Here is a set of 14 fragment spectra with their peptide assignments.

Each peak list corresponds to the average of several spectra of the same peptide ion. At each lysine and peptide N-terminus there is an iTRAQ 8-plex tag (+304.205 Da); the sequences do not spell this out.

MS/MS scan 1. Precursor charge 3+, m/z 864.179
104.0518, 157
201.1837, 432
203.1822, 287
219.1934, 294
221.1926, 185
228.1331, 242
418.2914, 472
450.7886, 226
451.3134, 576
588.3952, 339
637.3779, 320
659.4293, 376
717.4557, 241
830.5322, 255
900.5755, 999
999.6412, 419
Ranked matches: {"IGLAGLAVMGQNLALNIADK": 0.90}
Formula: C101[13C]14H200N30[15N]2O32S
Species: Arabidopsis thaliana
Assigned peaks:
900.5755,b7
451.3134,y1
418.2914,b1
999.6412,b8
659.4293,b4
588.3952,b3
637.3779,y3
228.1331,internal NL
104.0518,imm(M)

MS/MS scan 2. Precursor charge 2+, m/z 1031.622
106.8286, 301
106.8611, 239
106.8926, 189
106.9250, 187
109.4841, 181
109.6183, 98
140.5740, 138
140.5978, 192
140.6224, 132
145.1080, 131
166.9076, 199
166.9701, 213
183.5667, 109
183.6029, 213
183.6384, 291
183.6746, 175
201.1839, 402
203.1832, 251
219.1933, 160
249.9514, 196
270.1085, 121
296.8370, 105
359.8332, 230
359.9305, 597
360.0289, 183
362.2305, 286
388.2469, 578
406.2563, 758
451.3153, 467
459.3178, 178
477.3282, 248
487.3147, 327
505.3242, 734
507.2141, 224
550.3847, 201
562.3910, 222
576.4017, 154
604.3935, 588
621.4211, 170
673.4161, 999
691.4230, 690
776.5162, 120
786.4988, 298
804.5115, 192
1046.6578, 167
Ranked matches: {"TVVSIPN[Deamidated]GPSALAVK": 0.99}
Formula: C79[13C]14H160N22[15N]2O27
Assigned peaks:
673.4161,b4-H2O
406.2563,b1
505.3242,b2
691.4230,b4
604.3935,b3
451.3153,y1
487.3147,b2-H2O
786.4988,b5-H2O
477.3282,a2
550.3847,y2
804.5115,b5
621.4211,y3
1046.6578,y8
576.4017,a3
270.1085,internal PN[Deamidated]G
776.5162,a5

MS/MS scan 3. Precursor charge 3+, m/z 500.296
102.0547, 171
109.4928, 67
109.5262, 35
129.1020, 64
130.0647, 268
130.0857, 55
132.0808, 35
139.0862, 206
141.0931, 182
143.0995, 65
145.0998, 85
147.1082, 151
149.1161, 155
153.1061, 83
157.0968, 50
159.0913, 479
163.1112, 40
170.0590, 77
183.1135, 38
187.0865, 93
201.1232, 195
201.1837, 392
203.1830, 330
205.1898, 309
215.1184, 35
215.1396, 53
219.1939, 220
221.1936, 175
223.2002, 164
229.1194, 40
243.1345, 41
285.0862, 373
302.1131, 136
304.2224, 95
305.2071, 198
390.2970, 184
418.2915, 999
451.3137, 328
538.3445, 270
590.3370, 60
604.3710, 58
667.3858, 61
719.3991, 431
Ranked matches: {"IWDLESK": 0.99}
Formula: C55[13C]14H111N15[15N]2O19
Assigned peaks:
418.2915,b1
159.0913,imm(W)
719.3991,b3
451.3137,y1
538.3445,y2
305.2071,whole tag
390.2970,a1
102.0547,imm(E)
667.3858,y3
604.3710,b2

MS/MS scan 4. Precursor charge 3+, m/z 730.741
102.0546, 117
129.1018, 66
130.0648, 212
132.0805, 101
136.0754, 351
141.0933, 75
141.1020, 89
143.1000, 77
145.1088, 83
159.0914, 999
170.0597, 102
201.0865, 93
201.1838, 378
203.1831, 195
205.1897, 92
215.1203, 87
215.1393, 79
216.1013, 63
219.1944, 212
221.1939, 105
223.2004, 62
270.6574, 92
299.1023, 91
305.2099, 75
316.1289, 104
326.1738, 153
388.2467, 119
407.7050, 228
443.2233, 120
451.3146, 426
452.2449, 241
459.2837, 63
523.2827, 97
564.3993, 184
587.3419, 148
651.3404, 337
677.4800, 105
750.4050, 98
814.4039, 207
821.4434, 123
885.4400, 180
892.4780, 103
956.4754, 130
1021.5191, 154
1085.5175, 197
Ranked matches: {"M[Oxidation]AQYAAELWELLK": 0.99}
Formula: C87[13C]14H160N22[15N]2O27S
Species: Arabidopsis thaliana
Assigned peaks:
159.0914,imm(W)
451.3146,y1
136.0754,imm(Y)
651.3404,b3
452.2449,b1
814.4039,b4
1085.5175,b7
564.3993,y2
885.4400,b5
1021.5191,b7-CH4SO
587.3419,b3-CH4SO
956.4754,b6
821.4434,b5-CH4SO
102.0546,imm(E)
677.4800,y3
316.1289,internal WE
892.4780,b6-CH4SO
750.4050,b4-CH4SO
523.2827,b2
201.0865,internal AE
305.2099,whole tag
459.2837,b2-CH4SO

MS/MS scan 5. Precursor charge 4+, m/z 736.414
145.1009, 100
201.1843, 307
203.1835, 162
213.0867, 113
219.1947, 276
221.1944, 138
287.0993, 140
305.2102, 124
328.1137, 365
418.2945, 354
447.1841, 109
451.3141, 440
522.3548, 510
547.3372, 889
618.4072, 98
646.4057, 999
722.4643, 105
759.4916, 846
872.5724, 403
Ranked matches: {"IEVLLGGGDGSLAFIPN[Deamidated]DFSIAK": 0.90}
Formula: C121[13C]14H216N30[15N]2O40
Species: Arabidopsis thaliana
Assigned peaks:
646.4057,b3
547.3372,b2
759.4916,b4
522.3548,y2
451.3141,y1
872.5724,b5
328.1137,internal PN[Deamidated]D
418.2945,b1
287.0993,internal GGGD
305.2102,whole tag
213.0867,internal PN[Deamidated]
722.4643,y4
618.4072,a3

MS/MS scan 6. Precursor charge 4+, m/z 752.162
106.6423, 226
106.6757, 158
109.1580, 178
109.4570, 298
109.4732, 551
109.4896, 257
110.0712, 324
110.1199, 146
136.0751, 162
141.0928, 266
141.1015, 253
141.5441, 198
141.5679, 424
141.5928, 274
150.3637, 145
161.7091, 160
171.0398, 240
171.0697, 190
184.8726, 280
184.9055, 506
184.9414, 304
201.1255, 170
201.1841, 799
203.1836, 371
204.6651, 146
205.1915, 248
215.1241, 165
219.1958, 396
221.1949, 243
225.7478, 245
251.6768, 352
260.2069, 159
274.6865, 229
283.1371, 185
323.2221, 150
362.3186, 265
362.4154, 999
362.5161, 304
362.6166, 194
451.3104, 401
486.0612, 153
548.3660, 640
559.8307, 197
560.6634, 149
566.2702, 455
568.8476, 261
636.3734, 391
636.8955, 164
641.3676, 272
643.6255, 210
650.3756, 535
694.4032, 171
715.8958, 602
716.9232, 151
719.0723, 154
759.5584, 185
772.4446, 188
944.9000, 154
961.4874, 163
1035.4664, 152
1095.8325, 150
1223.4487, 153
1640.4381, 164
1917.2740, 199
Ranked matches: {"KTPNSYMLQQFDNPANPK": 0.90}
Formula: C113[13C]21H213N34[15N]3O38S
Species: Arabidopsis thaliana
Assigned peaks:
548.3660,y2
715.8958,b7²⁺
650.3756,b6²⁺
451.3104,y1
641.3676,b6-H2O²⁺
568.8476,b5²⁺
274.6865,y2²⁺
559.8307,b5-H2O²⁺
772.4446,b8²⁺
136.0751,imm(Y)

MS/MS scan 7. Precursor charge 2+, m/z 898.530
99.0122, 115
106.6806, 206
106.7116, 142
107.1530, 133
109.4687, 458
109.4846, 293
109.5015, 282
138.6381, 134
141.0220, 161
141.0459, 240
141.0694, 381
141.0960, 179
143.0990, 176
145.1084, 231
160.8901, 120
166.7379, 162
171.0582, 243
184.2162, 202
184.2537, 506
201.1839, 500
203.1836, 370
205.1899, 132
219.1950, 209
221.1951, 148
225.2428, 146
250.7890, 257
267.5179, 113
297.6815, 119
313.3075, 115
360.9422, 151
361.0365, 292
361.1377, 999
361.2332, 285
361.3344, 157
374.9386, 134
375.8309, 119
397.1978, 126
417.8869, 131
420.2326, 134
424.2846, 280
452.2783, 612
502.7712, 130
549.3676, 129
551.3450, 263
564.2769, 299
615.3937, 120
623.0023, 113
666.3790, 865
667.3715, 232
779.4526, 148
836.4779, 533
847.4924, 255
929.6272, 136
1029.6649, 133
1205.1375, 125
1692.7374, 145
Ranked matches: {"FVDIGIPANNK": 0.99}
Formula: C68[13C]14H134N20[15N]2O22
Assigned peaks:
666.3790,b3
452.2783,b1
836.4779,b5
424.2846,a1
551.3450,b2
847.4924,y5
667.3715,b3 isotope
779.4526,b4

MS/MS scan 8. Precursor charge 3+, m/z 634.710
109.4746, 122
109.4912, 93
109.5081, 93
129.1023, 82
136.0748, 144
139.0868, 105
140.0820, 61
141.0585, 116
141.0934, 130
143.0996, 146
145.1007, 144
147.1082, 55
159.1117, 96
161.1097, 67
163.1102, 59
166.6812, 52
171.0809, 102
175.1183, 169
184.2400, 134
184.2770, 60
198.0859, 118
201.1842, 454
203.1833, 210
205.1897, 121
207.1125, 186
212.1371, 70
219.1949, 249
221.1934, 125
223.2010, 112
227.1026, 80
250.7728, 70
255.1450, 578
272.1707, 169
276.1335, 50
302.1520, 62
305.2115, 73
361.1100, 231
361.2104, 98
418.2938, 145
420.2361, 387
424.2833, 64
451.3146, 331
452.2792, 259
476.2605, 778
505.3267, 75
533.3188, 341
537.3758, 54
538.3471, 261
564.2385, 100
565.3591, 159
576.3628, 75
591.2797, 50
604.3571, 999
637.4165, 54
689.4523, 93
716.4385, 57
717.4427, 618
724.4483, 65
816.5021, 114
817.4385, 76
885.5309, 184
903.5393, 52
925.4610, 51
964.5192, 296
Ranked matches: {"DLALVSFQSVSK": 0.99}
Formula: C72[13C]14H144N20[15N]2O25
Species: Arabidopsis thaliana
Assigned peaks:
604.3571,b3
717.4427,b4
420.2361,b1
533.3188,b2
451.3146,y1
538.3471,y2
885.5309,b6-H2O
816.5021,b5
689.4523,a4
576.3628,a3
505.3267,a2
305.2115,whole tag
724.4483,y4
637.4165,y3
903.5393,b6

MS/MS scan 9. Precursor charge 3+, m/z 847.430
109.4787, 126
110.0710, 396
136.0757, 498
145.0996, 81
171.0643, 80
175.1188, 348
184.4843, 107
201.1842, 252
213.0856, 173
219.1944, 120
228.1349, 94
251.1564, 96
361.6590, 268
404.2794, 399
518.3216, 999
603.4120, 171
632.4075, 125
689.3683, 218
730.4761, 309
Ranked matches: {"VNIVINYDMPDSADTYLHR": 0.90}
Formula: C105[13C]7H174N29[15N]O35S
Assigned peaks:
518.3216,b2
136.0757,imm(Y)
404.2794,b1
110.0710,imm(H)
175.1188,y1
730.4761,b4
689.3683,y5
213.0856,internal PD
603.4120,a3
228.1349,internal NI

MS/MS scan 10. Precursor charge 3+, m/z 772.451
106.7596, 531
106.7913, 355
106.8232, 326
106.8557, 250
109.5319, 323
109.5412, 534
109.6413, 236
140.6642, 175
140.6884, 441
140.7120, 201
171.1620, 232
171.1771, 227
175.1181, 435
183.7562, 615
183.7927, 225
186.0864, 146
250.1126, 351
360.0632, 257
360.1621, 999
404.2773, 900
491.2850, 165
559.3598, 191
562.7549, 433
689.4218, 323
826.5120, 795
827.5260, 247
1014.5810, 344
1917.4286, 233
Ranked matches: {"VWVGQNSLLSTPAVSAIIR": 0.90}
Formula: C98[13C]7H175N28[15N]O29
Species: Arabidopsis thaliana
Assigned peaks:
404.2773,b1
826.5120,y8
175.1181,y1
1014.5810,y10
689.4218,b3
827.5260,y8 isotope
559.3598,y5

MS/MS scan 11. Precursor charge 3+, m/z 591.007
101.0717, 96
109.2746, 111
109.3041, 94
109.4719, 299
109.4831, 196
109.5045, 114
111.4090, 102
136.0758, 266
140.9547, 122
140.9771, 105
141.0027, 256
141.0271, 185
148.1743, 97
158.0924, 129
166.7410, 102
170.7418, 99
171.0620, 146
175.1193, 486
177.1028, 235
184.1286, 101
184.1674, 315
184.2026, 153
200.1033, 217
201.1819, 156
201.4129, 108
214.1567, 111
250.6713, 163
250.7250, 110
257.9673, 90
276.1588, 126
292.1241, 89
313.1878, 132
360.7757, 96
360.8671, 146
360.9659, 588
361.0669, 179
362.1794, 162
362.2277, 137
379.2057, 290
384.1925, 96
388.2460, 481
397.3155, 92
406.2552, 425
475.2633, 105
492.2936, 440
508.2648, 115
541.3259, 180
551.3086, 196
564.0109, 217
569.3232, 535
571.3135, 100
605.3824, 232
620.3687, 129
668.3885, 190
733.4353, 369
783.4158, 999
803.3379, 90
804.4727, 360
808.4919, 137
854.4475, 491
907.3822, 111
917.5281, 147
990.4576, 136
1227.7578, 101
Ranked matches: {"TYVDALAQILGFR": 0.99}
Formula: C75[13C]7H131N20[15N]O22
Species: Arabidopsis thaliana
Assigned peaks:
783.4158,b4
569.3232,b2
854.4475,b5
175.1193,y1
492.2936,y4
406.2552,b1
733.4353,y6
804.4727,y7
379.2057,y3
136.0758,imm(Y)
605.3824,y5
200.1033,internal AQ
551.3086,b2-H2O
668.3885,b3
541.3259,a2
362.1794,y3-NH3
313.1878,internal LAQ
158.0924,y1-NH3
475.2633,y4-NH3
101.0717,imm(Q)

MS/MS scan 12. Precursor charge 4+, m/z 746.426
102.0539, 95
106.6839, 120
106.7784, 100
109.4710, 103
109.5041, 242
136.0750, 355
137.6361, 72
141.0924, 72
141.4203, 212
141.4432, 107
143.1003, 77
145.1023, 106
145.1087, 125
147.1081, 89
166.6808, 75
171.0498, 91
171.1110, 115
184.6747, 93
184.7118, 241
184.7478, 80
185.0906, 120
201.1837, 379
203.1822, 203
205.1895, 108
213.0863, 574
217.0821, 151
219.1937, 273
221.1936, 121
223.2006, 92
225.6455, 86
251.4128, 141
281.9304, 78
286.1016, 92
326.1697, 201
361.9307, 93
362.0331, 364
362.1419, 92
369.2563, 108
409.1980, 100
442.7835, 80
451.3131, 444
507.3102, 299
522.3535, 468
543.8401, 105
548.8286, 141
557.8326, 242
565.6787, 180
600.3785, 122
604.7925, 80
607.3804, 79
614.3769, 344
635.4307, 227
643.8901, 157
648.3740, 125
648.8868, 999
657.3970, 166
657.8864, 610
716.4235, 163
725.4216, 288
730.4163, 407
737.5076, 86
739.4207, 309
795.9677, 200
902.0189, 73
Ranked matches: {"KFETLSYLPDLTDSELAK": 0.99}
Formula: C115[13C]21H220N29[15N]3O41
Species: Arabidopsis thaliana
Assigned peaks:
648.8868,b6-H2O²⁺
657.8864,b6²⁺
213.0863,internal PD
522.3535,y2
451.3131,y1
730.4163,b7-H2O²⁺
136.0750,imm(Y)
614.3769,b5²⁺
739.4207,b7²⁺
507.3102,b3²⁺
557.8326,b4²⁺
635.4307,y3
326.1697,internal LPD
795.9677,b8²⁺
217.0821,internal TD
548.8286,b4-H2O²⁺
185.0906,internal PD-CO
369.2563,b1²⁺
102.0539,imm(E)
737.5076,b1
442.7835,b2²⁺
902.0189,b10²⁺

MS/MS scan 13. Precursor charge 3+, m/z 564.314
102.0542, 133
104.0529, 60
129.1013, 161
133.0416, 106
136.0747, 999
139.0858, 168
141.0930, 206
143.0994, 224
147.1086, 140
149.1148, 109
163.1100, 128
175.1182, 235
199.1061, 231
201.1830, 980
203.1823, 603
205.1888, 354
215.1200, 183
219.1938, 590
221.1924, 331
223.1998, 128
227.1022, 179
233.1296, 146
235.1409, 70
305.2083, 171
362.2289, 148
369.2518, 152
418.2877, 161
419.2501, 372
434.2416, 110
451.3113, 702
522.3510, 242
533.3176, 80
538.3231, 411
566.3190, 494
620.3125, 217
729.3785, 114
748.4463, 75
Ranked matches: {"GGFYVDPEAK": 0.99}
Formula: C64[13C]14H119N17[15N]2O22
Assigned peaks:
136.0747,imm(Y)
451.3113,y1
566.3190,b3
538.3231,a3
419.2501,b2
522.3510,y2
305.2083,whole tag
362.2289,b1
102.0542,imm(E)
729.3785,b4
748.4463,y4

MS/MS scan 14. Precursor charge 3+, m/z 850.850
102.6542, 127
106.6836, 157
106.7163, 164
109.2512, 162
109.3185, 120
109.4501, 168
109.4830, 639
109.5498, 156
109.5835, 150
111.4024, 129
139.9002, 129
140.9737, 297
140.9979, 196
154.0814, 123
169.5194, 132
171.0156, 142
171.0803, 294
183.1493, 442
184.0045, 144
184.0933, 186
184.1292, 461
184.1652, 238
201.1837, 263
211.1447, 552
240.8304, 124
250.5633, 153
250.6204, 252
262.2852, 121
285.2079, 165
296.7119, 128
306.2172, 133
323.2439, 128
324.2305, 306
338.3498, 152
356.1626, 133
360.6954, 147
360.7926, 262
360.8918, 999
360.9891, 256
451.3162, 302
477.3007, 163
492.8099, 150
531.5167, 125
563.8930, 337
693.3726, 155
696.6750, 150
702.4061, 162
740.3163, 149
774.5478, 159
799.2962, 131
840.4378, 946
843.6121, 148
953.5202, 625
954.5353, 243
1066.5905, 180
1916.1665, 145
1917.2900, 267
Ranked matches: {"TAFSELIPLLAAGSTPLLK": 0.90}
Formula: C105[13C]14H200N26[15N]2O32
Species: Arabidopsis thaliana
Assigned peaks:
840.4378,b5
953.5202,b6
451.3162,y1
954.5353,b6 isotope
1066.5905,b7
477.3007,b2
774.5478,y4
693.3726,b4-H2O

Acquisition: Taxon: Arabidopsis thaliana. These are HCD spectra.